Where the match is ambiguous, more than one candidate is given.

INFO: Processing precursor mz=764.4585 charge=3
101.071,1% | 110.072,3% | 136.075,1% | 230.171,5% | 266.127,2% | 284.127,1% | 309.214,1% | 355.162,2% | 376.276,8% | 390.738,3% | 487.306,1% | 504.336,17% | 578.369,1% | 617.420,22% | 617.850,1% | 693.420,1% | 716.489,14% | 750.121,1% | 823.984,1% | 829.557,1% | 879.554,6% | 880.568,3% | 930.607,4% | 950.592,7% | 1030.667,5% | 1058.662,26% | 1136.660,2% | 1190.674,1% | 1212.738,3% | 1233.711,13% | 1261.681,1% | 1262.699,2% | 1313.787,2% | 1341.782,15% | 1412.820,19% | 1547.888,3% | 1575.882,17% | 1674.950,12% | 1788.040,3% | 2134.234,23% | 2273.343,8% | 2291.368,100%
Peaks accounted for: 101.07 = imm(Q); 136.08 = imm(Y); 230.17 = whole tag; 284.13 = internal PGE; 309.21 = y3 2+; 355.16 = internal PGEA; 376.28 = y1; 487.31 = y2-NH3; 504.34 = y2; 617.42 = y3; 716.49 = y4; 829.56 = b3; 879.55 = y5; 930.61 = b4; 950.59 = y6; 1030.67 = a5; 1058.66 = b5; 1136.66 = y8; 1212.74 = b7; 1233.71 = y9; 1313.79 = a8; 1341.78 = b8; 1412.82 = b9; 1547.89 = a10; 1575.88 = b10; 1674.95 = b11; 1788.04 = b12; 2291.37 = precursor
Possible peptides:
* (tmt)-LK(tmt)ETQPGEAYVIQK(tmt), 0.99
Mods: a TMT 6/10/11-plex tag on the N-terminus, a TMT 6/10/11-plex tag on K2 and a TMT 6/10/11-plex tag on K14; Chemical formula: C96[13C]12H178N21[15N]3O29; Theoretical neutral mass: 2290.3505 Da; Precursor mass error: +1.4 ppm; Explained intensity: 85%; Backbone bonds with an ion: 11 of 13; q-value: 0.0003; From protein: Microtubule-associated protein 1B (Map1b, P14873); Location: 864-877; Species: Mus musculus; Precursor neutral mass: 2290.354 Da; Residues whose order the peaks leave open: L1-E3

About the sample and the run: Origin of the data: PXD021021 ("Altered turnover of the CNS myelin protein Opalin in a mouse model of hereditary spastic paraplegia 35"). This sample is of Mus musculus origin. Conditions of this sample: material: brain myelin; mixed conditions: wild type and FA2H knockout at 6, 13 and 17 months. The enzyme used for digestion was trypsin. Instrument of acquisition: LTQ Orbitrap Velos. Processing: isotope clusters collapsed and converted to charge 1; other peaks left as measured.